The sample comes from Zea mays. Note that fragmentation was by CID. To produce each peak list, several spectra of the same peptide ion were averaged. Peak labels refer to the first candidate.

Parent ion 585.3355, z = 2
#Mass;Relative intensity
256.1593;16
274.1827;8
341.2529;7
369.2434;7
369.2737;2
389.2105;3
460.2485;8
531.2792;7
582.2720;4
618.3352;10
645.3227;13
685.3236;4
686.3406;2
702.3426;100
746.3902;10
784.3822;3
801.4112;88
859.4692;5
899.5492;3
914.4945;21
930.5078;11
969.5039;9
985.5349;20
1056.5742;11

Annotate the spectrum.
256.1593 is b3+, 274.1827 is y2+, 341.2529 is a4+, 369.2434 is b4+, 389.2105 is y3+, 460.2485 is y4+, 531.2792 is y5+, 645.3227 is y6+, 685.3236 is y7-NH3+, 702.3426 is y7+, 784.3822 is y8-NH3+, 801.4112 is y8+, 914.4945 is y9+, 985.5349 is y10+, 1056.5742 is y11+

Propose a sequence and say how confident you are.
#1 LAALVGNAADVR | 99%